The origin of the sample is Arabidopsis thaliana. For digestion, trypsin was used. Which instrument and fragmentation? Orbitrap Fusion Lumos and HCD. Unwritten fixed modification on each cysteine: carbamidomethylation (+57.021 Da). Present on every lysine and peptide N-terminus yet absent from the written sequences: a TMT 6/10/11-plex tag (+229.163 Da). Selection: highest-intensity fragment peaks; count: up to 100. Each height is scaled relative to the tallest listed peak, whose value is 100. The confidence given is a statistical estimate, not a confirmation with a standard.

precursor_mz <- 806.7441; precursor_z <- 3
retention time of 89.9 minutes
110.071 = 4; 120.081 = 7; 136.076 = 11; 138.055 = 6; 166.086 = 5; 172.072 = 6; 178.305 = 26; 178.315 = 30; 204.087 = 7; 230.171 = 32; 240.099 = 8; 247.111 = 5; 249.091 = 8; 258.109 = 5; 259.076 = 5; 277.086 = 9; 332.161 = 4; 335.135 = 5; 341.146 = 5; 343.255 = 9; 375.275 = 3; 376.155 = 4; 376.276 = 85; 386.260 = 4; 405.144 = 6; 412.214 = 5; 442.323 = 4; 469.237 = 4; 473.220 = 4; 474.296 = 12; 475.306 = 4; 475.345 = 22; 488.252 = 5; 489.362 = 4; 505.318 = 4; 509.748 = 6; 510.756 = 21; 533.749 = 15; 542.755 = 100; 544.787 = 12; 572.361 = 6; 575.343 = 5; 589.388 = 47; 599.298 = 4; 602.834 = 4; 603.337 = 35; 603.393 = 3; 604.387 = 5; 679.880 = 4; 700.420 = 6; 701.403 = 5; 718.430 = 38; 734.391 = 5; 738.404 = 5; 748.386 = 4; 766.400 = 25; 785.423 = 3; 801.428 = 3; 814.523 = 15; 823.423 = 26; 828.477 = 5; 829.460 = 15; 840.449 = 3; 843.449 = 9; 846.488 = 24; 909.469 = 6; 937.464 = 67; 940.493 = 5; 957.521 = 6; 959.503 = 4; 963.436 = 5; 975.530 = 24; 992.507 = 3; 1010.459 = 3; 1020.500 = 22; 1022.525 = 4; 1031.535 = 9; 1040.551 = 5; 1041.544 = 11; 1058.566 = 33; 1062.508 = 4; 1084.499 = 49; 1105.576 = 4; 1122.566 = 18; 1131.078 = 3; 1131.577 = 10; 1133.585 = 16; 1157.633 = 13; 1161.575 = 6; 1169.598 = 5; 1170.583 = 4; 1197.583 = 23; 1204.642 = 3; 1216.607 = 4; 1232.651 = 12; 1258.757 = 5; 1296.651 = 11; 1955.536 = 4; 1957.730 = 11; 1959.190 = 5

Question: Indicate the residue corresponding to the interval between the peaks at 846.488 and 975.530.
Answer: The difference is 129.042, which corresponds to glutamate (E), residue mass 129.043.

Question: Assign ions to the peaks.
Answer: 376.276 (y1 +K) | 475.345 (y2 +V) | 589.388 (y3 +N) | 718.430 (y4 +E) | 846.488 (y5 +Q) | 975.530 (y6 +E) | 1122.566 (y7 +M[Oxidation]) | 343.255 (b1 +L) | 474.296 (b2 +M) | 603.337 (b3 +E) | 766.400 (b4 +Y) | 823.423 (b5 +G) | 937.464 (b6 +N) | 1084.499 (b7 +M[Oxidation]) | 1197.583 (b8 +L) | 1296.651 (b9 +V) | 572.361 (y3-NH3) | 700.420 (y4-H2O) | 701.403 (y4-NH3) | 828.477 (y5-H2O) | 829.460 (y5-NH3) | 957.521 (y6-H2O) | 1058.566 (y7-CH4SO) | 1157.633 (y8-CH4SO) | 748.386 (b4-H2O) | 1020.500 (b7-CH4SO) | 1133.585 (b8-CH4SO) | 1232.651 (b9-CH4SO) | 575.343 (a3) | 738.404 (a4) | 909.469 (a6) | 172.072 (int GN) | 240.099 (int EQ-H2O) | 247.111 (int VM[Oxidation]) | 249.091 (int M[Oxidation]E-CO) | 258.109 (int EQ) | 259.076 (int M[Oxidation]E-H2O) | 277.086 (int M[Oxidation]E) | 335.135 (int YGN) | 376.155 (int VM[Oxidation]E) | 405.144 (int M[Oxidation]EQ) | 136.076 (Imm-Y) | 230.171 (tag ion)

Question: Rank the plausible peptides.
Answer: LMEYGNM[Oxidation]LVM[Oxidation]EQENVK, 99%